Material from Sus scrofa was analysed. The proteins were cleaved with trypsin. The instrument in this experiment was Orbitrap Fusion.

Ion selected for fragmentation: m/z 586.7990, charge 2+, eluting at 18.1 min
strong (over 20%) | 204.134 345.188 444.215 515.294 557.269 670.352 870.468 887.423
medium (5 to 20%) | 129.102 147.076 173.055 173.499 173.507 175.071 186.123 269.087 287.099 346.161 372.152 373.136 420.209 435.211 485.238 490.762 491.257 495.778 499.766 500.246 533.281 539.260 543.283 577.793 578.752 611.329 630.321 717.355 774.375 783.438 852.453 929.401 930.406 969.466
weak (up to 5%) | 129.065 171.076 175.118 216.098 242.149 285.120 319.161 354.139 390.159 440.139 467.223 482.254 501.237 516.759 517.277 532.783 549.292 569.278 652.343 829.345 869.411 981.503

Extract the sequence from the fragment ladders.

The precursor has m/z 586.7990 and charge 2+, which gives a neutral mass of 1171.583 Da.

y series, reading in from the C-terminus, initial value water plus a proton (19.018):
y2 204.134: +185.116 = a gap that may be G + K (this step gives no order)
y3 319.161: +115.027 = D
y4 420.209: +101.048 = T
y5 557.269: +137.060 = H
y6 670.352: +113.083 = L/I
y7 783.438: +113.086 = L/I
y8 870.468: +87.030 = S
How far from the last y ion to MH+? 302.12 = a stretch that the mass alone does not identify

From the N-terminus, the b series, with one proton (1.007) as its origin:
b2 175.071: +174.064 = a mass that would fit S + S
b4 390.159: +215.088 = a gap that may be N + T, or Q + S (this step gives no order)
b 969.466: +579.307 = a stretch that the mass alone does not identify
Gap between the last b ion and the whole peptide (MH+, less water): 185.11 = a gap that may be G + K (this step gives no order)

Given the precursor mass, the b ion at 175.071 and the y ion at 870.468 break bonds that are 128.06 apart: Q

Combined: [174.064 Da]QSLLHTD[185.116 Da]. These steps give only the mass of each gap. Any L could be I.

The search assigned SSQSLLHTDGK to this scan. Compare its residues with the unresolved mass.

174.064 = SS (calculated 174.064)
185.116 = GK (calculated 185.116)
The peptide's calculated mass is 1171.583 Da.

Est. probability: 99%
Peak identities:
- y1-H2O, 129.102
- a2, 147.076
- b2, 175.071
- y2-H2O, 186.123
- y2, 204.134
- b3-H2O, 285.120
- y3, 319.161
- int HTD, 354.139
- b4-H2O, 372.152
- b4-NH3, 373.136
- b4, 390.159
- y4, 420.209
- int LHTD, 467.223
- b9++, 485.238
- y9-H2O++, 490.762
- y9-NH3++, 491.257
- y9++, 499.766
- y5-H2O, 539.260
- y10++, 543.283
- y5, 557.269
- precursor-H2O++, 577.793
- y6-H2O, 652.343
- y6, 670.352
- y7, 783.438
- y8-H2O, 852.453
- y8, 870.468
- b9, 969.466
- y9-NH3, 981.503